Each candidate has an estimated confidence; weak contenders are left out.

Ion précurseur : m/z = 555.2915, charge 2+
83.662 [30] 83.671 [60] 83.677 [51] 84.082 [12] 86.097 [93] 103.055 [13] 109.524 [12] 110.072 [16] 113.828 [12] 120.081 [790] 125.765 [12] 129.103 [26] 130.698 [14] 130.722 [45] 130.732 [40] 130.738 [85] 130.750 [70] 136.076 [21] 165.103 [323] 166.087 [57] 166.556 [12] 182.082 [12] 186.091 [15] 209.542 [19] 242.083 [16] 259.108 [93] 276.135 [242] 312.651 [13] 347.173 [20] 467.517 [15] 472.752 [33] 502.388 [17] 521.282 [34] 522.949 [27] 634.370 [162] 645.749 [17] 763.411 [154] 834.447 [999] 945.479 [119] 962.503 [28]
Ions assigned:
  166.087 y1 +F
  521.282 y4 +RQA
  634.370 y5 +L
  763.411 y6 +E
  834.447 y7 +A
  962.503 y8 +Q
  276.135 b2 +FQ
  347.173 b3 +A
  472.752 b8++
  945.479 y8-NH3
  259.108 b2-NH3
  86.097 immonium L/I
  120.081 immonium F
Interpretation: FQAELRQAF
Est. probability: 99%
Modifications: none
Chemical formula: C51H76N14O14
Monoisotopic mass: 1108.5665 Da
Bonds covered: 6 of 8
Source protein: SNRPN upstream reading frame protein (SNURF, Q9Y675)
Organism: Homo sapiens
Order not fixed by the main ion series: R6-A8

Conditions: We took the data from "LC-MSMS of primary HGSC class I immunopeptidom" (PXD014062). The material is from Homo sapiens. Recorded for this sample: material: ovarian tumor tissue; clinical group: high-grade serous ovarian carcinoma; extract: MHC class I immunoprecipitated peptides (W6/32). No protease digestion was performed before the peptides were measured. MS instrument: Q Exactive HF.